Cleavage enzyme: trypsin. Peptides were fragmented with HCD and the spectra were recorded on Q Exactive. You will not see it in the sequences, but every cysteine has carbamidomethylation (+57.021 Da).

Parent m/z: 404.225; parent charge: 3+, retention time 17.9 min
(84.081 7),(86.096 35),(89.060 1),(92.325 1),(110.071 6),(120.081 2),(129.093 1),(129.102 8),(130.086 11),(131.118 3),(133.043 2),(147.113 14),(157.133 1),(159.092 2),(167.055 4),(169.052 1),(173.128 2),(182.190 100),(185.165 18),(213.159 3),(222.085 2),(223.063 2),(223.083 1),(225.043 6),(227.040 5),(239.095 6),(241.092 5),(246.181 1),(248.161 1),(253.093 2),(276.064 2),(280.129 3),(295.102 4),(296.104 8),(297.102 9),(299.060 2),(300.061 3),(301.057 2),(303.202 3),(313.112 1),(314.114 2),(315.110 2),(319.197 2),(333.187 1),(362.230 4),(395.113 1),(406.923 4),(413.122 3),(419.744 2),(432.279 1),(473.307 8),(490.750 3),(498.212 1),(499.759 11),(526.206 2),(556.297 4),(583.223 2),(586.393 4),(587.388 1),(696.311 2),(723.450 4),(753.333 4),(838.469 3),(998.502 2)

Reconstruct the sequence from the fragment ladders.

A neutral mass of 1209.653 Da follows from the precursor at m/z 404.225 with charge 3+.

y ladder (C-terminus first), start = water + proton (19.018):
y1 147.113: +128.095 = K
y2 246.181: +99.068 = V
y3 303.202: +57.021 = G
y5 473.307: +170.105 = possibly A + V, or G + L/I (order not shown)
y6 586.393: +113.086 = L/I
y7 723.450: +137.057 = H
y8 838.469: +115.019 = D
y9 998.502: +160.033 = C(+57.02)
How far from the last y ion to MH+? 212.16 = possibly L/I + V (order not shown)

Together the steps give <212.16>CDHL<170.105>GVK, with each open stretch written as its mass. Any L could be I.

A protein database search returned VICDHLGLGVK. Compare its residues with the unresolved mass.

Gap 212.16 -> VI (212.152)
Gap 170.105 -> GL (170.106)
The whole peptide comes to 1209.654 Da, against 1209.653 measured.

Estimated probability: 0.99
What each peak is:
- immonium K-NH3, 84.081
- immonium L/I, 86.096
- immonium H, 110.071
- y1-H2O, 129.102
- y1-NH3, 130.086
- immonium C(cam), 133.043
- y1, 147.113
- a2, 185.165
- b2, 213.159
- y2, 246.181
- y3, 303.202
- y7++, 362.230
- int(CDH), 413.122
- y8++, 419.744
- y5, 473.307
- y9-H2O++, 490.750
- y9++, 499.759
- int(ICDH), 526.206
- y10++, 556.297
- y6, 586.393
- y7, 723.450
- y8, 838.469
- y9, 998.502